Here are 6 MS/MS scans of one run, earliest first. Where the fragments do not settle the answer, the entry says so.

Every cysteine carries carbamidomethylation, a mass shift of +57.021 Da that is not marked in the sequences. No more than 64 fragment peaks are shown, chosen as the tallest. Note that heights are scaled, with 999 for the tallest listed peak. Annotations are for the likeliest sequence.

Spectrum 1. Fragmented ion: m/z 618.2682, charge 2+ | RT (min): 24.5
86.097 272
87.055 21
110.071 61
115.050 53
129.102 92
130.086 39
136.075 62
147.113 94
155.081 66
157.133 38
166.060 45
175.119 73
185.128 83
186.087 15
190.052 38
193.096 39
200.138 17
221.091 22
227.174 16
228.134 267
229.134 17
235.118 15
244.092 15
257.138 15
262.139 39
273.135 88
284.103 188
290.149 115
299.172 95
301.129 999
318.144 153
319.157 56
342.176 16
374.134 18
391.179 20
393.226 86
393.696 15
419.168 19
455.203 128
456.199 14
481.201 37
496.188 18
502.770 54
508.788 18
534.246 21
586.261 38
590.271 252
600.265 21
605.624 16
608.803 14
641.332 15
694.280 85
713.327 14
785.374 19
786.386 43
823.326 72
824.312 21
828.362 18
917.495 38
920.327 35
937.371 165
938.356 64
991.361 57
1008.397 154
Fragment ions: 147.11 y1; 262.14 y2; 319.16 y3; 534.25 y5; 694.28 y6; 823.33 y7; 937.37 y8; 1008.40 y9; 115.05 b1; 228.13 b2; 299.17 b3; 129.10 y1-18; 130.09 y1-17; 920.33 y8-17; 991.36 y9-17; 496.19 y9-17^2; 87.06 a1; 200.14 a2; 86.10 imm. L/I
Top hit: (carb)-ALANECSQGDK
Posterior probability: 0.99
Mods: carbamylation on the N-terminus
Error: -2.4 ppm

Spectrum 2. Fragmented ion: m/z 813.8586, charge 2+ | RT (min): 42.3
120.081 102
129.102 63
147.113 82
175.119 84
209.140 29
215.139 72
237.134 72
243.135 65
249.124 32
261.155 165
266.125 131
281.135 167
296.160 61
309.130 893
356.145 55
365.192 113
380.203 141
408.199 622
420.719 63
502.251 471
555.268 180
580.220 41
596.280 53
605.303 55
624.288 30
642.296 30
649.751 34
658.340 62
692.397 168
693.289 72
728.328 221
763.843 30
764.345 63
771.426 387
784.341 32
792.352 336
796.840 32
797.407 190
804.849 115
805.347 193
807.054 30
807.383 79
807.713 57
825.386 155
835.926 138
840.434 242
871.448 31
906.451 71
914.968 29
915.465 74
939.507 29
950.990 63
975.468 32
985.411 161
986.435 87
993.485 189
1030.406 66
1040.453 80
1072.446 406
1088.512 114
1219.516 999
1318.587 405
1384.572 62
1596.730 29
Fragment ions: 175.12 y1; 605.30 y5; 825.39 y7; 985.41 y8; 1072.45 y9; 1219.52 y10; 1318.59 y11; 728.33 y12^2; 763.84 y13^2; 309.13 b3; 408.20 b4; 555.27 b5; 642.30 b6; 807.38 y7-18; 624.29 b6-18; 281.14 a3; 380.20 a4; 804.85 p-18^2; 805.35 p-17^2; 209.14 internal-HV-28; 237.13 internal-HV; 120.08 imm. F
Top hit: (carb)-GAHVFSCGYQNSTR
Posterior probability: 0.99
Mods: carbamylation on the N-terminus
Error: +1.3 ppm
Taxon: Homo sapiens

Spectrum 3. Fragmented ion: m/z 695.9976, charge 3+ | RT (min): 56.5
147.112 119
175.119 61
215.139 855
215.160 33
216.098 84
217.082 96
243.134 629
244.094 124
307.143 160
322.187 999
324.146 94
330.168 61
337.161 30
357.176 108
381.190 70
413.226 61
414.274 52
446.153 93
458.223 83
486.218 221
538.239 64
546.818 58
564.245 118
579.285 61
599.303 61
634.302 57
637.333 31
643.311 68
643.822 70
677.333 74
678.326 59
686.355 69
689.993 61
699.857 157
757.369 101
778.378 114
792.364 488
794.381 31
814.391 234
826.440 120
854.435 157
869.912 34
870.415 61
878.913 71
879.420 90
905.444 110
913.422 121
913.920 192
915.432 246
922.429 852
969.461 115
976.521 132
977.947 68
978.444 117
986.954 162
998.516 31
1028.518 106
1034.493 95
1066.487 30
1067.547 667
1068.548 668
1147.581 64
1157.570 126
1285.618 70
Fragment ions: 147.11 y1; 307.14 y2; 564.25 y4; 677.33 y5; 778.38 y6; 915.43 y7; 458.22 y7^2; 1028.52 y8; 1157.57 y9; 579.29 y9^2; 1285.62 y10; 643.31 y10^2; 699.86 y11^2; 757.37 y12^2; 814.39 y13^2; 878.91 y14^2; 922.43 y15^2; 986.95 y16^2; 243.13 b2; 330.17 b3; 634.30 y10-18^2; 869.91 y14-18^2; 913.42 y15-18^2; 913.92 y15-17^2; 977.95 y16-18^2; 978.44 y16-17^2; 215.14 a2; 689.99 p-18^3; 216.10 internal-EN-28; 217.08 internal-ES; 244.09 internal-EN; 357.18 internal-DLQ; 446.15 internal-SEND; 486.22 internal-DLQE; 870.42 y14-18^2 13C; 879.42 y14^2 13C
Top hit: LESENDLQEIHTIQECK
Posterior probability: 0.99
Mods: only the fixed ones
Error: +1.2 ppm
Taxon: Homo sapiens

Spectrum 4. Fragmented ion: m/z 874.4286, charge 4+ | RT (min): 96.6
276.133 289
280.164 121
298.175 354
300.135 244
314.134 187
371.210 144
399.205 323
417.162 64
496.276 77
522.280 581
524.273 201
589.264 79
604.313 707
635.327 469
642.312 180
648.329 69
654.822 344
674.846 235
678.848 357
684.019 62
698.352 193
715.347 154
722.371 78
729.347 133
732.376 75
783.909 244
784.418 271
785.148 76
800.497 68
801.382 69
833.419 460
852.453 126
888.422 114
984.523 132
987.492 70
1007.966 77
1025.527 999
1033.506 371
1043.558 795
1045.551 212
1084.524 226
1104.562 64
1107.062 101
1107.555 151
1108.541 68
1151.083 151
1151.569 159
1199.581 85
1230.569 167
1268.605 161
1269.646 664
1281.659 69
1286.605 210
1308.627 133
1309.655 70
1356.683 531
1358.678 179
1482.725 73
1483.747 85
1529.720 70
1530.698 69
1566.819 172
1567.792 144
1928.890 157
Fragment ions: 604.31 y5; 732.38 y6; 833.42 y7; 1043.56 y9; 522.28 y9^2; 1269.65 y11; 635.33 y11^2; 1356.68 y12; 678.85 y12^2; 1566.82 y14; 783.91 y14^2; 1104.56 y20^2; 300.14 b3; 399.21 b4; 698.35 b7; 1199.58 b11; 1286.61 b12; 1482.73 b14; 715.35 y6-17; 1268.61 b12-18; 371.21 a4; 276.13 internal-FQ; 280.16 internal-VPT-18; 298.18 internal-VPT; 314.13 internal-SPE; 496.28 internal-PVPTT; 524.27 internal-PISPE; 589.26 internal-PEFQS; 642.31 internal-PVTTDQ
Top hit: AMPVPTTPEFQSPVTTDQPISPEPITQPSCIK at M+1
Posterior probability: 0.55
Next best: AMPVPTTPEFQSPVTTDQ(deam)PISPEPITQPSCIK, 0.35
The extra dalton could be deamidation or an isotope peak.
Taxon: Homo sapiens

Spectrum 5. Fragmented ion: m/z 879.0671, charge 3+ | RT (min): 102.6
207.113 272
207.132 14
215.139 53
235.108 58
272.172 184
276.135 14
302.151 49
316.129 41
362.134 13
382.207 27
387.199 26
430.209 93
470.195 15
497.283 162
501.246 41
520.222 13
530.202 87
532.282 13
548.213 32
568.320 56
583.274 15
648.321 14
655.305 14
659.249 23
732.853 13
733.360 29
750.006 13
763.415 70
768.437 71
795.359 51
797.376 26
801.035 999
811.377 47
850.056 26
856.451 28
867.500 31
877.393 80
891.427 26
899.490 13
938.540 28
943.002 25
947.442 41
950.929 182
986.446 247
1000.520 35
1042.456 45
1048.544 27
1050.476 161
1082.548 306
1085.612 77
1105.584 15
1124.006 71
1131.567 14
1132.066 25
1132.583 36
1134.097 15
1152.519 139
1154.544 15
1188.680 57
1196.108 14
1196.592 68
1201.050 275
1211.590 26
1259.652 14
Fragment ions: 532.28 y8^2; 732.85 y12^2; 797.38 y13^2; 877.39 y14^2; 950.93 y15^2; 986.45 y16^2; 1050.48 y17^2; 1124.01 y18^2; 1152.52 y19^2; 1201.05 y20^2; 801.04 y20^3; 850.06 y21^3; 235.11 b2; 1042.46 b9; 207.11 a2; 302.15 internal-FPG; 430.21 internal-PGFQ; 501.25 internal-PGFQA
Top hit: SFPGFQAFCETQGDRLLQCMSR
Posterior probability: 0.90
Mods: only the fixed ones
Error: +0.7 ppm
Taxon: Homo sapiens

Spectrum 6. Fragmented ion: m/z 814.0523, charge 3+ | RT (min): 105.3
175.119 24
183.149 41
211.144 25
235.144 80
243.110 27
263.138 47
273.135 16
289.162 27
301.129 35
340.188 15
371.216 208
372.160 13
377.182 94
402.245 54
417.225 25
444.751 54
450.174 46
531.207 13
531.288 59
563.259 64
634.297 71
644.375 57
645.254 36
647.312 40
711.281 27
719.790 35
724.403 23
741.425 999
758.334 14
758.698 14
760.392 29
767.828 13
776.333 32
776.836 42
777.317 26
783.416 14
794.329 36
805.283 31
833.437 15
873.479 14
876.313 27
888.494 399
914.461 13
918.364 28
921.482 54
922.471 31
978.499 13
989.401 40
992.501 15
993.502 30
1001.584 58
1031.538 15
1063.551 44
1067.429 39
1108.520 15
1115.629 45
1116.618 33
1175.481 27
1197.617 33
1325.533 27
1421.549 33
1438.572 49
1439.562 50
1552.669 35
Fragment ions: 175.12 y1; 289.16 y2; 402.25 y3; 531.29 y4; 644.38 y5; 741.43 y6; 371.22 y6^2; 888.49 y7; 444.75 y7^2; 1001.58 y8; 1115.63 y9; 263.14 b2; 377.18 b3; 563.26 b4; 634.30 b5; 794.33 b6; 1067.43 b9; 1438.57 b12; 724.40 y6-17; 1421.55 b12-17; 235.14 a2; 183.15 internal-PL-28; 211.14 internal-PL; 243.11 internal-QN; 273.14 internal-NW-28; 301.13 internal-NW; 340.19 internal-PLE
Top hit: YVNWACSGEEQNLFPLEINR at M+1
Posterior probability: 0.90
Mods: only the fixed ones
Taxon: Homo sapiens

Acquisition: The sample comes from Homo sapiens. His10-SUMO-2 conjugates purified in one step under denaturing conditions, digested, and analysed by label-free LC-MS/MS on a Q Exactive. The sample: strain: U2OS; treatment: hydroxyurea; time: 2 h; extract: His10-SUMO-2 conjugate purification (denaturing). Digestion of the proteins employed trypsin. Ions fragmented via HCD.